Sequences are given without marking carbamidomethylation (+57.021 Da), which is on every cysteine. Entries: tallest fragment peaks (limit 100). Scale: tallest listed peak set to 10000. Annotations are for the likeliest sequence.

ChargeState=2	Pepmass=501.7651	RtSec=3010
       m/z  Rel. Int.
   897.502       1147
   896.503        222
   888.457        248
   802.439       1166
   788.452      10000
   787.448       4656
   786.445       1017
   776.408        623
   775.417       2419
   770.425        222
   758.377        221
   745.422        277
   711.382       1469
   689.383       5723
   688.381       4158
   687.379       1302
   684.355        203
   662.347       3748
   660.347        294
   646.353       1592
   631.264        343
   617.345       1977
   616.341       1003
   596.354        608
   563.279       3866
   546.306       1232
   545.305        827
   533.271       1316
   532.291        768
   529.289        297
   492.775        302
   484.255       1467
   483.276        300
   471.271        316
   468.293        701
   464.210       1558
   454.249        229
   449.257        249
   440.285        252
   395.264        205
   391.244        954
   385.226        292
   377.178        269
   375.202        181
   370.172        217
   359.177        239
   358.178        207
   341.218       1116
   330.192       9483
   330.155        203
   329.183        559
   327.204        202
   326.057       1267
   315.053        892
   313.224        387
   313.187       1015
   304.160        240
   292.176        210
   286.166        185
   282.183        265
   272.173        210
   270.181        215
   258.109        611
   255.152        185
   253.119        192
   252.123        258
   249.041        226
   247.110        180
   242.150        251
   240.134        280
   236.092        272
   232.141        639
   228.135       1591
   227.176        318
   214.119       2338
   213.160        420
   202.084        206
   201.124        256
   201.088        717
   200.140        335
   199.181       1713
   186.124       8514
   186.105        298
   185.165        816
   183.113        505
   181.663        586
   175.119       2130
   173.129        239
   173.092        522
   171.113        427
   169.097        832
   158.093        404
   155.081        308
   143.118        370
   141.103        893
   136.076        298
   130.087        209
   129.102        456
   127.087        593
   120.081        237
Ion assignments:
m/z 175.12: y_1 +R
m/z 232.14: y_2 +G
m/z 533.27: y_5 +SVD
m/z 646.35: y_6 +L
m/z 745.42: y_7 +V
m/z 802.44: y_8 +G
m/z 201.09: b_2 +AE
m/z 258.11: b_3 +G
m/z 158.09: y_1-NH3
m/z 173.09: a_2
Sequence: AEGVLSVDGR (probable, 90%)
Chemical formula: C41H71N13O16
Mass error: +1.5 ppm
Intensity explained: 9%
Backbone bonds with an ion: 6 of 9
Protein match: Possible DNA-methyltransferase (Modification methylase) (Rv3204, O05862)
Location: 79-88
Protein's organism: Mycobacterium tuberculosis
Measured neutral mass: 1001.516 Da
Likely also present: NVVAAGLAER (2+, m/z 500.28): b_2 214.12, y_2 304.16, b_3 313.19, y_3 375.20, y_5 545.31, y_6 616.34, y_7 687.38, y_8 786.45

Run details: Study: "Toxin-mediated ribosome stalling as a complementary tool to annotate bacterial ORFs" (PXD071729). Sample source (organism): Mycobacterium tuberculosis H37Rv. The study uses induction of the ribosome-stalling toxin VapC4 in Mycobacterium tuberculosis to find newly synthesized proteins and help annotate open reading frames. A vapC4 expression plasmid was induced (or not) with anhydrotetracycline in a parental strain and a vapBC4 deletion strain, and nascent proteins were labelled and enriched. Enzymatic digestion was performed using trypsin. The spectra were recorded on Orbitrap Eclipse.